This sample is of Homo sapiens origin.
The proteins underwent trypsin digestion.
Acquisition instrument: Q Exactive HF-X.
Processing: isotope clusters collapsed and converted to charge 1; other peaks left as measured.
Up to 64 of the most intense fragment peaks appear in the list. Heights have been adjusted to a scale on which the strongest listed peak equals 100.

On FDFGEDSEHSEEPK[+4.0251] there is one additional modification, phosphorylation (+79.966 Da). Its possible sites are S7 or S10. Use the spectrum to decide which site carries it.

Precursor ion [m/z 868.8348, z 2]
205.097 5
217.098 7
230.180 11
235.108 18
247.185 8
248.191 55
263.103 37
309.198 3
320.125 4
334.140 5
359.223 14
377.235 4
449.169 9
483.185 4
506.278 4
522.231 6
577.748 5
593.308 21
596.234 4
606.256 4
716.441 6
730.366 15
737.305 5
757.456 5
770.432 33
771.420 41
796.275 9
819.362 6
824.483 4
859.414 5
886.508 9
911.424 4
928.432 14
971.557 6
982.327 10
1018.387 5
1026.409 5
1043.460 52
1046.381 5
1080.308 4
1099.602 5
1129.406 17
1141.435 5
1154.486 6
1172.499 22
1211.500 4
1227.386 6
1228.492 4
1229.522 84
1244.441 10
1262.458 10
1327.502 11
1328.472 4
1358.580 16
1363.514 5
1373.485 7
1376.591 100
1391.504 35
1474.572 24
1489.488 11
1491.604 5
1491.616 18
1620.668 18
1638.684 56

Site assignment: S7 (FDFGEDS[+79.9663]EHSEEPK[+4.0251]). Compatible with y5 at 593.308, y6 at 730.366 and y7 at 859.414: S7. Not compatible: S10.

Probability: 99%
Peak assignments: 205.097 internal FG; 230.180 y2-H2O; 235.108 a2; 248.191 y2; 263.103 b2; 320.125 internal DFG; 334.140 internal FGE; 359.223 y3-H2O; 377.235 y3; 449.169 internal DFGE; 483.185 internal EHSE; 506.278 y4; 522.231 y9-H3PO4(2+); 593.308 y5; 596.234 b5; 730.366 y6; 859.414 y7; 928.432 y8-H3PO4; 1026.409 y8; 1043.460 y9-H3PO4; 1046.381 b9-H3PO4; 1141.435 y9; 1172.499 y10-H3PO4; 1229.522 y11-H3PO4; 1262.458 b11-H3PO4; 1327.502 y11; 1376.591 y12-H3PO4; 1391.504 b12-H3PO4; 1474.572 y12; 1489.488 b12; 1491.616 y13-H3PO4